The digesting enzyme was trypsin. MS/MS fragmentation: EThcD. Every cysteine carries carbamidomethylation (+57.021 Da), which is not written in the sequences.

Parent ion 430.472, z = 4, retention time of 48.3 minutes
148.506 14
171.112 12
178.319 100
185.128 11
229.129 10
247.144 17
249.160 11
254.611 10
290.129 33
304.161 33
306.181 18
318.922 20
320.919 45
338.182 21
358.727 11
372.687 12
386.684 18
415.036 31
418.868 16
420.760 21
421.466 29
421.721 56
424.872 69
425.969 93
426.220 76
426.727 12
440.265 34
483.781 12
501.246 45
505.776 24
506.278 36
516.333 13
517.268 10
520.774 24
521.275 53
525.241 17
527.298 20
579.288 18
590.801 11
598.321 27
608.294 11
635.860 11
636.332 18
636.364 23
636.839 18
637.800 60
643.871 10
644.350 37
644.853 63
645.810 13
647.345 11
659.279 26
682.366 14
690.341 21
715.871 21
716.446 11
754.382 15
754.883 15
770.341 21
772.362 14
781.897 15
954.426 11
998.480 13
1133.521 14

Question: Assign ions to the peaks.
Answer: 440.265: y7 2+, 483.781: y8 2+ +S, 527.298: y9 2+ +S, 598.321: z11 2+, 754.883: z14 2+ +TDP, 254.611: b5 2+, 290.129: b6 2+ +A, 525.241: c5, 770.341: c8 +ASS, 954.426: c10 +SP, 590.801: c12 2+ +II, 647.345: c13 2+ +L, 715.871: c14 2+ +H, 754.382: y14-NH3 2+, 425.969: precursor-H2O 4+, 426.220: precursor-H2O 4+ isotope

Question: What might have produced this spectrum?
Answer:
#1 GHTDPASSSPIILHMR - 0.99

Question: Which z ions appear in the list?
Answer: z11 and z14.

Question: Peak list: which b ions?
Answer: b5 and b6.

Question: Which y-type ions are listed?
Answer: y7, y8 and y9.

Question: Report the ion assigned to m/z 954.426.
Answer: That peak, m/z 954.426, is c10: the first 10 residues (GHTDPASSSP), charge 1+.